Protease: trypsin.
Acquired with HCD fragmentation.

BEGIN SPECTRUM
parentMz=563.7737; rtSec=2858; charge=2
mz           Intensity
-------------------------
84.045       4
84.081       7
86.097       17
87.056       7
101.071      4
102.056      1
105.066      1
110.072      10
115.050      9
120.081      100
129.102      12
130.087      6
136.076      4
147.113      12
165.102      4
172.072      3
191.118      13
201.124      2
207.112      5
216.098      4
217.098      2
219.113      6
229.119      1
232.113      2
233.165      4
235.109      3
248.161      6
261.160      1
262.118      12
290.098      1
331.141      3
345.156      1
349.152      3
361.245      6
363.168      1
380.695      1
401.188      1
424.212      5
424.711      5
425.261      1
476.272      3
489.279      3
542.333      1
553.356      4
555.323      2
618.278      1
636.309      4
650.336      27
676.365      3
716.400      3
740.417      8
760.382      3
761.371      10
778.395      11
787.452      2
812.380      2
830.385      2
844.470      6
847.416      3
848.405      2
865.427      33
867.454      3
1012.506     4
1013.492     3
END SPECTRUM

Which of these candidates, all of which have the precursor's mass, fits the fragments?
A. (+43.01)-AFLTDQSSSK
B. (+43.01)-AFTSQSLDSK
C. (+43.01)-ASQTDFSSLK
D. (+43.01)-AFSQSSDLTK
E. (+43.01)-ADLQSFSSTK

The peptide is (+43.01)-AFSQSSDLTK (D). Matched b and y fragment ions: 5 for A, 6 for B, 3 for C, 10 for D and 4 for E.

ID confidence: secure, 99%
Fragment annotation: 120.081 -> imm F; 865.427 -> y8; 650.336 -> y6; 86.097 -> imm L/I; 262.118 -> b2; 147.113 -> y1; 129.102 -> y1-H2O; 778.395 -> y7; 761.371 -> y7-NH3; 115.050 -> b1; 84.081 -> imm K-NH3; 87.056 -> a1; 361.245 -> y3; 248.161 -> y2; 130.087 -> y1-NH3; 424.711 -> y8-H2O^2+ 13C; 424.212 -> y8-H2O^2+; 207.112 -> internal FS-CO; 216.098 -> internal SQ; 101.071 -> imm Q; 84.045 -> imm Q-NH3; 476.272 -> y4; 847.416 -> y8-H2O; 760.382 -> y7-H2O; 235.109 -> internal FS; 349.152 -> b3; 331.141 -> b3-H2O; 217.098 -> internal FS-H2O; 848.405 -> y8-NH3; 201.124 -> internal DL-CO; 290.098 -> internal SSD; 229.119 -> internal DL; 363.168 -> internal FSQ; 380.695 -> y7-H2O^2+; 345.156 -> internal FSQ-H2O